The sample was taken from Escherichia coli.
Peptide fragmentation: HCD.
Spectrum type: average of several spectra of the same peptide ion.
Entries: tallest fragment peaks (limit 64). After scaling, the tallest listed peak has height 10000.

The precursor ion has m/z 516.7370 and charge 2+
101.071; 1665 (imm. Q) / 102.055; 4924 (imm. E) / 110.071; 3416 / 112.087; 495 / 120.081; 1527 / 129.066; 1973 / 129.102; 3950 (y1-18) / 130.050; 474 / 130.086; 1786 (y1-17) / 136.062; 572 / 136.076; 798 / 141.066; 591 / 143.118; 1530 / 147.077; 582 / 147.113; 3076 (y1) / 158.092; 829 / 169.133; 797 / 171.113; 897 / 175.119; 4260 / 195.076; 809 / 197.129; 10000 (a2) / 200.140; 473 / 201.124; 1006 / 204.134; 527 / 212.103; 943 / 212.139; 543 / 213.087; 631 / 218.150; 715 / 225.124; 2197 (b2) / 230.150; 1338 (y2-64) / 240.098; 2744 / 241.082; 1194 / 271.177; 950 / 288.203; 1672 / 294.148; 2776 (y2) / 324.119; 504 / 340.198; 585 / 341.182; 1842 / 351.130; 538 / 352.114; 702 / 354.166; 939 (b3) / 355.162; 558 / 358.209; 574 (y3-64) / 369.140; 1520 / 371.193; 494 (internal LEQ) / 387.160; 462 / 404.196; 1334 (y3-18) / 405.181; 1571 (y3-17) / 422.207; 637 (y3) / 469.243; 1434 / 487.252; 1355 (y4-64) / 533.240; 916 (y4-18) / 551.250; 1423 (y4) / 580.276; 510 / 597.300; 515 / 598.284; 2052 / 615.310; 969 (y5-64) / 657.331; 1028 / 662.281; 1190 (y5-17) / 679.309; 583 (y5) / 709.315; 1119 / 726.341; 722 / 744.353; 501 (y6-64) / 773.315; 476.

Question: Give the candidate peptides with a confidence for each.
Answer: Q[Gln->pyro-Glu]LEQEQM[Oxidation]K
Reliability: secure, 99%
Close rivals: -

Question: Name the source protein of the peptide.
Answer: Large ribosomal subunit protein bL19 (rplS, P0A7K6), residues 7 to 14.